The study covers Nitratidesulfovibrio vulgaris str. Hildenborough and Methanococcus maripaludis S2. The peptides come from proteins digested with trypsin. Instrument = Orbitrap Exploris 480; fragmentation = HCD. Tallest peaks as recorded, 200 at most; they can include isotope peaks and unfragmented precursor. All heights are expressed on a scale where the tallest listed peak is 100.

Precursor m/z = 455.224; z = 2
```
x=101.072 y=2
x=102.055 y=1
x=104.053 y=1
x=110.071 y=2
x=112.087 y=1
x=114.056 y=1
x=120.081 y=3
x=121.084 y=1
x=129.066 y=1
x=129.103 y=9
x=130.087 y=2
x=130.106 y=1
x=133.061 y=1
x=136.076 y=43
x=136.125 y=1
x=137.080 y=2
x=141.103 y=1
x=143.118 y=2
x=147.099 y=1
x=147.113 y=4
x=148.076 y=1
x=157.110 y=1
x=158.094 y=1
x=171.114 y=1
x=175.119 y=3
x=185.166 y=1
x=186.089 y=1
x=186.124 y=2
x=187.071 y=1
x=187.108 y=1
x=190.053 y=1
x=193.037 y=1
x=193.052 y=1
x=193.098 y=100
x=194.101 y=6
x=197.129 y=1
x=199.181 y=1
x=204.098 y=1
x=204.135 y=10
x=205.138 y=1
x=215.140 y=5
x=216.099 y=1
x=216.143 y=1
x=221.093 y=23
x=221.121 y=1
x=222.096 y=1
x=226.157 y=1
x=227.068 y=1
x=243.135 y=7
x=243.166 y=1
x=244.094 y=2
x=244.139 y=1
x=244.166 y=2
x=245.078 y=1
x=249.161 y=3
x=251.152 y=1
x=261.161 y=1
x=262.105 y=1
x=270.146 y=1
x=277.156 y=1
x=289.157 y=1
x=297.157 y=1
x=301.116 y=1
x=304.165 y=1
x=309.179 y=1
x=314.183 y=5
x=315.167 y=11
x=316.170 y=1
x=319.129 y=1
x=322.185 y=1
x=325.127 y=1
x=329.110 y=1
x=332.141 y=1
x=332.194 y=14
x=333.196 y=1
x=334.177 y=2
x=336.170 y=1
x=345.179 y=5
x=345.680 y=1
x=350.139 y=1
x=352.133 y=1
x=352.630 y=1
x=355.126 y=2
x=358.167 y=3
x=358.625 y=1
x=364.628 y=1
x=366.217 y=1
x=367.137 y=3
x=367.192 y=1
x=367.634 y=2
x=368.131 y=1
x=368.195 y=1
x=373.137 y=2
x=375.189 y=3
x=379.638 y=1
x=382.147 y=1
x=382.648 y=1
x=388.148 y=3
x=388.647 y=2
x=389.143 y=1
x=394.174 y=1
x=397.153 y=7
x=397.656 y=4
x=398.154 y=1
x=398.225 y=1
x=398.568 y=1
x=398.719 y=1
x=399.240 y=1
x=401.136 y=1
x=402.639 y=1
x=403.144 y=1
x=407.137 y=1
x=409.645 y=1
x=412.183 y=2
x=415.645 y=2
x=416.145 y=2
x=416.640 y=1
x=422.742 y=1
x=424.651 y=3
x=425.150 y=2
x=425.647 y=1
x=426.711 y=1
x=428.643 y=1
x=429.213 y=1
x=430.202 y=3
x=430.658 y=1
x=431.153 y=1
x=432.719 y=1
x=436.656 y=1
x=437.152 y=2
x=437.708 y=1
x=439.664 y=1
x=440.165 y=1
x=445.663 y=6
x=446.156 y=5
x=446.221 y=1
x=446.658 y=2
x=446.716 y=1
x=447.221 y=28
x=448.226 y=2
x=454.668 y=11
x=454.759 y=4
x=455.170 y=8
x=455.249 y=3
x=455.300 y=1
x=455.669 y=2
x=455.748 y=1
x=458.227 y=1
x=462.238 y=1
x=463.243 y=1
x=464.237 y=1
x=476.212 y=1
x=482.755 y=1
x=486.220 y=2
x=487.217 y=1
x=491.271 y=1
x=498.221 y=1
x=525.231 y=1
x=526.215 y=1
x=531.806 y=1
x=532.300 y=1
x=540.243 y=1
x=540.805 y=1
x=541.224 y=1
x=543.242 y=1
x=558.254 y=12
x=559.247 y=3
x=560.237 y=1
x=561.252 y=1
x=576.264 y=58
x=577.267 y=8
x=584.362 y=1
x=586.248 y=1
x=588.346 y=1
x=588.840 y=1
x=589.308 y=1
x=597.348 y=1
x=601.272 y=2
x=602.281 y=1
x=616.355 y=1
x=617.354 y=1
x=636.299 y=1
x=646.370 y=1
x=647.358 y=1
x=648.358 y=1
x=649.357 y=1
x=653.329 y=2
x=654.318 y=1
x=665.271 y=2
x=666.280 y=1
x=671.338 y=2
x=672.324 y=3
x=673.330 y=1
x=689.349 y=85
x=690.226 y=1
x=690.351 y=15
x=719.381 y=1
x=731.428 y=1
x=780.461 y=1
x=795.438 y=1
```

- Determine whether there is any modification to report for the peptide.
  No, none to report.

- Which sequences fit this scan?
  GYLEDQGK (0.99)

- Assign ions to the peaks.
  101.072: immonium Q, 102.055: immonium E, 129.103: y1-H2O+, 130.087: y1-NH3+, 130.106: y1-H2O+ M+1, 136.076: immonium Y, 137.080: immonium Y M+1, 147.113: y1+, 158.094: internal QG-CO, 186.089: internal QG, 186.124: y2-H2O+, 187.108: y2-NH3+, 193.098: a2+, 194.101: a2+ M+1, 204.135: y2+, 205.138: y2+ M+1, 215.140: internal LE-CO, 216.099: internal DQ-CO, 216.143: internal LE-CO M+1, 221.093: b2+, 222.096: b2+ M+1, 227.068: internal ED-H2O, 243.135: internal LE, 244.094: internal DQ, 244.139: internal LE M+1, 245.078: internal ED, 249.161: internal YL-CO, 277.156: internal YL, 301.116: internal DQG, 314.183: y3-H2O+, 315.167: y3-NH3+, 316.170: y3-NH3+ M+1, 332.194: y3+, 333.196: y3+ M+1, 334.177: b3+, 336.170: y6-H2O++, 345.179: y6++, 345.680: y6++ M+1, 355.126: internal EDQ-H2O, 373.137: internal EDQ, 426.711: y7++, 429.213: y4-H2O+, 447.221: y4+, 448.226: y4+ M+1, 486.220: internal LEDQ, 558.254: y5-H2O+, 560.237: b5-H2O+, 576.264: y5+, 577.267: y5+ M+1, 671.338: y6-H2O+, 672.324: y6-NH3+, 673.330: y6-NH3+ M+1, 689.349: y6+, 690.351: y6+ M+1